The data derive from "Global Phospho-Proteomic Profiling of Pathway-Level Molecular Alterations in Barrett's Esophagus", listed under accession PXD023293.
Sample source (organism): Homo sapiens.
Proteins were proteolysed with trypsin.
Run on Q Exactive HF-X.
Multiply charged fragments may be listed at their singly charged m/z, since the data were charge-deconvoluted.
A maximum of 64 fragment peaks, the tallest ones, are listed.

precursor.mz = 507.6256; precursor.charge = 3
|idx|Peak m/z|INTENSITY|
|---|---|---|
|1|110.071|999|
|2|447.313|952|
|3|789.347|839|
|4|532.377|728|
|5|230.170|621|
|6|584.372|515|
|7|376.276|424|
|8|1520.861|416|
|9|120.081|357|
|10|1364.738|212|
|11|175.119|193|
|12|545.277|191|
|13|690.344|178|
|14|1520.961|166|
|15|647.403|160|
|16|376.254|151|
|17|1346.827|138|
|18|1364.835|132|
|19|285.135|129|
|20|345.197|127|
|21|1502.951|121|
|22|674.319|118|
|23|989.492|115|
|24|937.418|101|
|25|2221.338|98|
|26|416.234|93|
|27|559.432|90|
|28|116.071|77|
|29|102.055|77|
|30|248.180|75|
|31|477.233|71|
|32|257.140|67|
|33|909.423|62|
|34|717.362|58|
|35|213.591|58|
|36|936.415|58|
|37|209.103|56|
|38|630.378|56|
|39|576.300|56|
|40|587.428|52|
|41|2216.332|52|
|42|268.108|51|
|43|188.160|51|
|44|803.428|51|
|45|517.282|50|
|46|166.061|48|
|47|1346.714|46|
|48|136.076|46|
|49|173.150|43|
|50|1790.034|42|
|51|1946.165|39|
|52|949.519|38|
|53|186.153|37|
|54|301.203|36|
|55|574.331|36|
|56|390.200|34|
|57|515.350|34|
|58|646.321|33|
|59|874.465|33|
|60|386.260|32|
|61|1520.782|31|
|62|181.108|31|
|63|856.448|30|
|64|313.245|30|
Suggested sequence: [+229.1629]-C[+57.0215]SVNLAN[+0.9840]K[+229.1629]R
Reliability: 99%
Mods: a TMT 6/10/11-plex tag on the N-terminus, carbamidomethylation on C1, deamidation on N7 and a TMT 6/10/11-plex tag on K8
Calculated monoisotopic mass: 1519.8546 Da
Share of listed intensity explained: 27%
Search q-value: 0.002
Neutral mass: 1519.855 Da
Stretches of unproven order: none
Peak identities: y1 at 175.119, whole tag at 230.170, b1 at 390.200, b2 at 477.233, y2-17 at 515.350, y2 at 532.377, b3 at 576.300, y3-17 at 630.378, y3 at 647.403, b4 at 690.344, b5 at 803.428, b6-18 at 856.448, b6 at 874.465, b7 at 989.492, precursor at 1520.861